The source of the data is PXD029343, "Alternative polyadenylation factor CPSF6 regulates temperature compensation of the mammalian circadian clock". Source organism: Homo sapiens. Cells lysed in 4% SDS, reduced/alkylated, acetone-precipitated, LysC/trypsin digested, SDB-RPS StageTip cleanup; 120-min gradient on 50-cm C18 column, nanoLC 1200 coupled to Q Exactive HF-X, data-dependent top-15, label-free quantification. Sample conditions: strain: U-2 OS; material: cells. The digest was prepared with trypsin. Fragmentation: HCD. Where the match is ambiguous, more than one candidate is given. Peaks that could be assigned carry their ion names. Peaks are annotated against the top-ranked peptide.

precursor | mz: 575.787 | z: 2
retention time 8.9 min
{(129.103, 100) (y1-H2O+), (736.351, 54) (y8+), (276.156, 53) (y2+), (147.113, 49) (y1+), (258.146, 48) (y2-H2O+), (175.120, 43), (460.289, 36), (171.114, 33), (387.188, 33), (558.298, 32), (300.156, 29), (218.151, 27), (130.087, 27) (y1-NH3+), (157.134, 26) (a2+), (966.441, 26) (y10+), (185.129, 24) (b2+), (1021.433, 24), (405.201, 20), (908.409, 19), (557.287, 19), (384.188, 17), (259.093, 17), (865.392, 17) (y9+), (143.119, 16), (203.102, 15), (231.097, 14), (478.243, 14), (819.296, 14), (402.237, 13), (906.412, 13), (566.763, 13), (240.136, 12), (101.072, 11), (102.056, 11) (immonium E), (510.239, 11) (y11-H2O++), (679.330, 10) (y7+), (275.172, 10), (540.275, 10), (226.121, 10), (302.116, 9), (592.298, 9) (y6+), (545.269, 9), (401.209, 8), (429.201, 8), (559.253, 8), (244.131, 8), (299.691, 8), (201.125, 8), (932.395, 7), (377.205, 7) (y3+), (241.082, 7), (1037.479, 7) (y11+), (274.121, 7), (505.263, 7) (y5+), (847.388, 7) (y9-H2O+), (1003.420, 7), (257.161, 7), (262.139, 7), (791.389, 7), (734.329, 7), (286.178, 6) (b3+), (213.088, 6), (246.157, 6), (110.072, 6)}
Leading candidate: LATEGSSGATEK (firm, 99%)
Modifications: none; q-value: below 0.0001; From protein: BSD domain-containing protein 1 (BSDC1, Q9NW68); Location: 62-73; Species: Homo sapiens; Order not shown by the fragments: G8-A9
Likely interfering peptide: KDDTDDEIAK, 2+, precursor 575.27. Ions: 218.151 is y2+, 244.131 is b2+, 906.412 is y8+, 932.395 is b8+, 1003.420 is b9+, 1021.433 is y9+